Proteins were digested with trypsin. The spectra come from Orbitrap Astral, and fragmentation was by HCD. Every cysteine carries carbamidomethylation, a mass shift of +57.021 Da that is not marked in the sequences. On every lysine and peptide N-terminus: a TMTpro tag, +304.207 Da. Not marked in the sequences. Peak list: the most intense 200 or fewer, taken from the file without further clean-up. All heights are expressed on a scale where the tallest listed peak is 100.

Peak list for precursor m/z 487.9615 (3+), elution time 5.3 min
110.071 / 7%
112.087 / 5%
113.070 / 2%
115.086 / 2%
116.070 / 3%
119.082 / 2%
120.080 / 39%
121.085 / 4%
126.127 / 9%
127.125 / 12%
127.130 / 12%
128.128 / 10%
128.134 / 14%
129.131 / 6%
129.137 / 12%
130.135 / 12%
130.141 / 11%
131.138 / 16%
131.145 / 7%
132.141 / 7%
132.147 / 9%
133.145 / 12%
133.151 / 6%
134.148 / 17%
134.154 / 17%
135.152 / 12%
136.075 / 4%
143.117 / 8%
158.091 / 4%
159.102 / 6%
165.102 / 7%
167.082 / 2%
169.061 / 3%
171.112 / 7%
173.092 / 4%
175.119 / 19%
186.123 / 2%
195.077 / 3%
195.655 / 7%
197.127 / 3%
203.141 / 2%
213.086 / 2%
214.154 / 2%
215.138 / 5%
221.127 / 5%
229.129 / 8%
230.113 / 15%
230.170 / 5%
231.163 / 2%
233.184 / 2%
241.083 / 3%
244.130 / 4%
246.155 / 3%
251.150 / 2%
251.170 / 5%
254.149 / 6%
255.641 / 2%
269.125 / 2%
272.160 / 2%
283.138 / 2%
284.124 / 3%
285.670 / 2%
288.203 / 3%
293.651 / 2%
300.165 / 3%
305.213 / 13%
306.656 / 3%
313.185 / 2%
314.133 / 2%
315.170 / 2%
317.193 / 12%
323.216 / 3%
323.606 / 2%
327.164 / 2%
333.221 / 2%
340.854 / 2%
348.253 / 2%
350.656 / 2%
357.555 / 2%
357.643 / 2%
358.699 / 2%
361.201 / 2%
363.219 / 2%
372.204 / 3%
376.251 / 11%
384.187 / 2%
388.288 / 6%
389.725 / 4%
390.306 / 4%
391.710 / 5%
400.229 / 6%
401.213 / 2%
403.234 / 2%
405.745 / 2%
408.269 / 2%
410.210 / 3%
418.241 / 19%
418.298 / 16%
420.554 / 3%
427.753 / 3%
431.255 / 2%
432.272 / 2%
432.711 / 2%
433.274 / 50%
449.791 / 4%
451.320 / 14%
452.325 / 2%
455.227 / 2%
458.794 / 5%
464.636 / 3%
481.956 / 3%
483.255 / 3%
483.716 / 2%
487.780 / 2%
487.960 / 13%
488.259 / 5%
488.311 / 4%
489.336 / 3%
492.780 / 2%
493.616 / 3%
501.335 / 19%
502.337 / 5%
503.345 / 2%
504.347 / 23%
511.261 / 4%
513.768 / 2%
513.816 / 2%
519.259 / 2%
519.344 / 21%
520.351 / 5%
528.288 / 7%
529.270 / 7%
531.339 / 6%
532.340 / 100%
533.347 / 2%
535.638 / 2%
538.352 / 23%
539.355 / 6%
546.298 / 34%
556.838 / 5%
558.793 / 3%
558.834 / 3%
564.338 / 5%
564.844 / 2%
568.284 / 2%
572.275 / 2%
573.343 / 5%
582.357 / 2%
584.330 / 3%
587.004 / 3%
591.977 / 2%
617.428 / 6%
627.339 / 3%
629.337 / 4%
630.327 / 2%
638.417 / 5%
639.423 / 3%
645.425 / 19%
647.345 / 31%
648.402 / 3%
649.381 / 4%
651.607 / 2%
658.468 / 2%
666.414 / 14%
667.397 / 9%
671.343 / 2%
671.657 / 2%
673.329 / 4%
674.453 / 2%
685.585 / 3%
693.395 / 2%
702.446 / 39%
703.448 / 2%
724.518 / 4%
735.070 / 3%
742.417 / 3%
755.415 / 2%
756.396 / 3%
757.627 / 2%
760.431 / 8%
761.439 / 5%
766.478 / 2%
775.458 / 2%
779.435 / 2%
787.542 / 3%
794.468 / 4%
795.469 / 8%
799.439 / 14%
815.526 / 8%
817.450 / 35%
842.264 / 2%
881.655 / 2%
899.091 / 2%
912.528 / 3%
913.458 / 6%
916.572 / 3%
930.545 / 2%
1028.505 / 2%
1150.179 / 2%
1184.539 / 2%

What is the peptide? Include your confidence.
AGVIGLTQTAAR, probability 99%

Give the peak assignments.
y1 175.119
y2 246.155
y3 317.193
y3^2 159.102
y4 418.241
y5 546.298
y6 647.345
y7 760.431
y8 817.450
b1 376.251
b2 433.274
b3 532.340
b4 645.425
b5 702.446
b6 815.526
b7 916.572
y1-NH3 158.091
y2-NH3 229.129
y3-NH3 300.165
y4-H2O 400.229
y4-NH3 401.213
y5-H2O 528.288
y5-NH3 529.270
y6-H2O 629.337
y6-H2O^2 315.170
y7-H2O 742.417
y7-NH3^2 372.204
y8-H2O 799.439
y9-H2O 912.528
a1 348.253
a3 504.347
a4 617.428
a5 674.453
precursor-H2O^3 481.956
precursor^3 487.960
internal IG-CO 143.117
internal IG 171.112
internal TA 173.092
internal LT-H2O 197.127
internal LT 215.138
internal TQ 230.113
internal TAA 244.130
internal GLT-H2O 254.149
internal GLT 272.160
Imm-R-NH3 112.087
whole tag 305.213
reporter 126.127
reporter 127.125
reporter 127.130
reporter 128.128
reporter 128.134
reporter 129.131
reporter 129.137
reporter 130.135
reporter 130.141
reporter 131.138
reporter 131.145
reporter 132.141
reporter 132.147
reporter 133.145
reporter 133.151
reporter 134.148
reporter 134.154
reporter 135.152
b3 M+1 533.347
b5 M+1 703.448
y7 M+1 761.439

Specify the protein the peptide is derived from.
(3R)-3-hydroxyacyl-CoA dehydrogenase (HSD17B8, Q92506), residues 174 to 185.

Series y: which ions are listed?
y1, y2, y3, y4, y5, y6, y7 and y8.